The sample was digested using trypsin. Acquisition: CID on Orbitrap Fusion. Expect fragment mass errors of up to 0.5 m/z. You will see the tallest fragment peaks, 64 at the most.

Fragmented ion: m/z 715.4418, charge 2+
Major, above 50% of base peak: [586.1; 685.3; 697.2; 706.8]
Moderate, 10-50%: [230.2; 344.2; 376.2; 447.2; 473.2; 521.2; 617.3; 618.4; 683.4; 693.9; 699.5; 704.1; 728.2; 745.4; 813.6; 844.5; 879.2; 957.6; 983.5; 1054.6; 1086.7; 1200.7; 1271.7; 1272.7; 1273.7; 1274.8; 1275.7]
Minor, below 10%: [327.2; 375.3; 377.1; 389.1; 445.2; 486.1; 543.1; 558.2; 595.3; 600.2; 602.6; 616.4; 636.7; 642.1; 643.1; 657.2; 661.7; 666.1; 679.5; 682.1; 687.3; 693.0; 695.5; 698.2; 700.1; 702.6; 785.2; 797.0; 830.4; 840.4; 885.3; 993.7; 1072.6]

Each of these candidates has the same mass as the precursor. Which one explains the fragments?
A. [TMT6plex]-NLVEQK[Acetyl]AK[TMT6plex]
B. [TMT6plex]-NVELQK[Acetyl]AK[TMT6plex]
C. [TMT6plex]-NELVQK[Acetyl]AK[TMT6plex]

C

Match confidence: 99%
Marked peaks: 344.2 -> b1, 376.2 -> y1, 377.1 -> y1 iso1, 445.2 -> a2, 447.2 -> y2, 473.2 -> b2, 558.2 -> a3, 617.3 -> y3, 618.4 -> y3 iso1, 685.3 -> b4, 706.8 -> precursor-H2O²⁺, 745.4 -> y4, 813.6 -> b5, 844.5 -> y5, 957.6 -> y6, 983.5 -> b6, 1054.6 -> b7, 1086.7 -> y7